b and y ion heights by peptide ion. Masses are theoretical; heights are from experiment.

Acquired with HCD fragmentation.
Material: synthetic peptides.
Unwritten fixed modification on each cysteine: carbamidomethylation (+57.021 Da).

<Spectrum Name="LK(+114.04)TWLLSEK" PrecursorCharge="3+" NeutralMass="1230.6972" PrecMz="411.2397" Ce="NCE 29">
<peakList>
<peak mz="147.11" intensity="390" ion="y1"/>
<peak mz="238.64" intensity="50" ion="y4++"/>
<peak mz="276.16" intensity="210" ion="y2"/>
<peak mz="295.18" intensity="20" ion="y5++"/>
<peak mz="322.18" intensity="50" ion="b4++"/>
<peak mz="356.23" intensity="150" ion="b2"/>
<peak mz="363.19" intensity="919" ion="y3"/>
<peak mz="457.28" intensity="130" ion="b3"/>
<peak mz="476.27" intensity="999" ion="y4"/>
<peak mz="589.36" intensity="350" ion="y5"/>
<peak mz="643.36" intensity="210" ion="b4"/>
<peak mz="756.44" intensity="100" ion="b5"/>
<peak mz="775.43" intensity="60" ion="y6"/>
<peak mz="876.48" intensity="60" ion="y7"/>
</peakList>
</Spectrum>

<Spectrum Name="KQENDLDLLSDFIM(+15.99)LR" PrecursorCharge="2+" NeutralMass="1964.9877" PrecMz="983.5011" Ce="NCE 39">
<peakList>
<peak mz="175.12" intensity="999" ion="y1"/>
<peak mz="257.16" intensity="458" ion="b2"/>
<peak mz="288.20" intensity="354" ion="y2"/>
<peak mz="386.20" intensity="291" ion="b3"/>
<peak mz="435.24" intensity="208" ion="y3"/>
<peak mz="500.25" intensity="104" ion="b4"/>
<peak mz="548.32" intensity="146" ion="y4"/>
<peak mz="615.27" intensity="229" ion="b5"/>
<peak mz="695.39" intensity="416" ion="y5"/>
<peak mz="728.36" intensity="167" ion="b6"/>
<peak mz="843.38" intensity="271" ion="b7"/>
<peak mz="897.45" intensity="312" ion="y7"/>
<peak mz="956.47" intensity="104" ion="b8"/>
<peak mz="1010.53" intensity="229" ion="y8"/>
<peak mz="1123.62" intensity="167" ion="y9"/>
<peak mz="1238.64" intensity="146" ion="y10"/>
<peak mz="1351.73" intensity="62" ion="y11"/>
</peakList>
</Spectrum>

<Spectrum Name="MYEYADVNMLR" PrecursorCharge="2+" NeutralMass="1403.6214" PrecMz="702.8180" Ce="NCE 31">
<peakList>
<peak mz="175.12" intensity="130" ion="y1"/>
<peak mz="288.20" intensity="60" ion="y2"/>
<peak mz="295.11" intensity="519" ion="b2"/>
<peak mz="419.24" intensity="60" ion="y3"/>
<peak mz="424.15" intensity="370" ion="b3"/>
<peak mz="491.24" intensity="20" ion="y8++"/>
<peak mz="533.29" intensity="230" ion="y4"/>
<peak mz="587.22" intensity="20" ion="b4"/>
<peak mz="632.35" intensity="440" ion="y5"/>
<peak mz="747.38" intensity="500" ion="y6"/>
<peak mz="818.42" intensity="769" ion="y7"/>
<peak mz="981.48" intensity="999" ion="y8"/>
<peak mz="1110.52" intensity="979" ion="y9"/>
<peak mz="1273.59" intensity="150" ion="y10"/>
</peakList>
</Spectrum>

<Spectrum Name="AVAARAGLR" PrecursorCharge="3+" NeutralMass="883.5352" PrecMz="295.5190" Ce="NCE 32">
<peakList>
<peak mz="171.11" intensity="160" ion="b2"/>
<peak mz="175.12" intensity="500" ion="y1"/>
<peak mz="242.15" intensity="30" ion="b3"/>
<peak mz="286.68" intensity="40" ion="y5++"/>
<peak mz="288.20" intensity="20" ion="y2"/>
<peak mz="299.18" intensity="90" ion="b7++"/>
<peak mz="322.20" intensity="100" ion="y6++"/>
<peak mz="345.22" intensity="140" ion="y3"/>
<peak mz="357.72" intensity="999" ion="y7++"/>
<peak mz="407.26" intensity="170" ion="y8++"/>
<peak mz="416.26" intensity="480" ion="y4"/>
<peak mz="540.33" intensity="120" ion="b6"/>
</peakList>
</Spectrum>

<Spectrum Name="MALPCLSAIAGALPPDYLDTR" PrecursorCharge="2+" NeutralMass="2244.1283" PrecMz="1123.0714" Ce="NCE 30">
<peakList>
<peak mz="175.12" intensity="30" ion="y1"/>
<peak mz="203.08" intensity="90" ion="b2"/>
<peak mz="276.17" intensity="340" ion="y2"/>
<peak mz="316.17" intensity="30" ion="b3"/>
<peak mz="573.25" intensity="30" ion="b5"/>
<peak mz="667.34" intensity="210" ion="y5"/>
<peak mz="686.34" intensity="30" ion="b6"/>
<peak mz="773.37" intensity="30" ion="b7"/>
<peak mz="782.37" intensity="30" ion="y6"/>
<peak mz="844.41" intensity="90" ion="b8"/>
<peak mz="879.42" intensity="60" ion="y7"/>
<peak mz="957.49" intensity="20" ion="b9"/>
<peak mz="965.49" intensity="20" ion="y18++"/>
<peak mz="976.47" intensity="999" ion="y8"/>
<peak mz="1085.55" intensity="20" ion="b11"/>
<peak mz="1089.56" intensity="170" ion="y9"/>
<peak mz="1156.59" intensity="60" ion="b12"/>
<peak mz="1160.59" intensity="40" ion="y10"/>
<peak mz="1217.62" intensity="300" ion="y11"/>
<peak mz="1288.65" intensity="360" ion="y12"/>
<peak mz="1401.74" intensity="120" ion="y13"/>
<peak mz="1472.77" intensity="20" ion="y14"/>
<peak mz="1559.81" intensity="100" ion="y15"/>
</peakList>
</Spectrum>

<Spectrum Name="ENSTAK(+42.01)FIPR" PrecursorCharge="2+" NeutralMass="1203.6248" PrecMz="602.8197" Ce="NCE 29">
<peakList>
<peak mz="175.12" intensity="80" ion="y1"/>
<peak mz="244.09" intensity="140" ion="b2"/>
<peak mz="272.17" intensity="999" ion="y2"/>
<peak mz="331.12" intensity="40" ion="b3"/>
<peak mz="351.72" intensity="70" ion="y5++"/>
<peak mz="385.26" intensity="320" ion="y3"/>
<peak mz="387.24" intensity="60" ion="y6++"/>
<peak mz="437.76" intensity="30" ion="y7++"/>
<peak mz="481.28" intensity="20" ion="y8++"/>
<peak mz="503.21" intensity="10" ion="b5"/>
<peak mz="532.32" intensity="619" ion="y4"/>
<peak mz="673.32" intensity="20" ion="b6"/>
<peak mz="702.43" intensity="609" ion="y5"/>
<peak mz="773.47" intensity="589" ion="y6"/>
<peak mz="820.38" intensity="20" ion="b7"/>
<peak mz="874.51" intensity="300" ion="y7"/>
<peak mz="961.55" intensity="430" ion="y8"/>
<peak mz="1075.59" intensity="10" ion="y9"/>
</peakList>
</Spectrum>

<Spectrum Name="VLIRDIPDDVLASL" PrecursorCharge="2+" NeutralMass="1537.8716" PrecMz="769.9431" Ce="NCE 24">
<peakList>
<peak mz="132.10" intensity="90" ion="y1"/>
<peak mz="213.16" intensity="50" ion="b2"/>
<peak mz="219.13" intensity="599" ion="y2"/>
<peak mz="290.17" intensity="260" ion="y3"/>
<peak mz="403.26" intensity="140" ion="y4"/>
<peak mz="404.26" intensity="30" ion="b7++"/>
<peak mz="482.34" intensity="10" ion="b4"/>
<peak mz="502.32" intensity="20" ion="y5"/>
<peak mz="519.28" intensity="360" ion="b9++"/>
<peak mz="568.82" intensity="999" ion="b10++"/>
<peak mz="597.37" intensity="30" ion="b5"/>
<peak mz="625.36" intensity="709" ion="b11++"/>
<peak mz="660.88" intensity="480" ion="b12++"/>
<peak mz="704.40" intensity="200" ion="b13++"/>
<peak mz="710.46" intensity="400" ion="b6"/>
<peak mz="829.43" intensity="150" ion="y8"/>
<peak mz="922.54" intensity="30" ion="b8"/>
<peak mz="1037.56" intensity="270" ion="b9"/>
<peak mz="1136.63" intensity="659" ion="b10"/>
<peak mz="1213.64" intensity="10" ion="y11"/>
<peak mz="1249.72" intensity="340" ion="b11"/>
<peak mz="1320.75" intensity="220" ion="b12"/>
</peakList>
</Spectrum>

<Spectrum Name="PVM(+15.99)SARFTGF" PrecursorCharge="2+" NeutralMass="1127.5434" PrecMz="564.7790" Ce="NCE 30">
<peakList>
<peak mz="166.09" intensity="160" ion="y1"/>
<peak mz="197.13" intensity="539" ion="b2"/>
<peak mz="223.11" intensity="130" ion="y2"/>
<peak mz="324.16" intensity="50" ion="y3"/>
<peak mz="344.16" intensity="220" ion="b3"/>
<peak mz="403.20" intensity="50" ion="b7++"/>
<peak mz="453.73" intensity="160" ion="b8++"/>
<peak mz="466.72" intensity="60" ion="y8++"/>
<peak mz="482.24" intensity="90" ion="b9++"/>
<peak mz="516.25" intensity="80" ion="y9++"/>
<peak mz="627.32" intensity="70" ion="y5"/>
<peak mz="698.36" intensity="90" ion="y6"/>
<peak mz="785.39" intensity="529" ion="y7"/>
<peak mz="805.40" intensity="50" ion="b7"/>
<peak mz="906.45" intensity="40" ion="b8"/>
<peak mz="932.43" intensity="999" ion="y8"/>
<peak mz="963.47" intensity="50" ion="b9"/>
<peak mz="1031.50" intensity="250" ion="y9"/>
</peakList>
</Spectrum>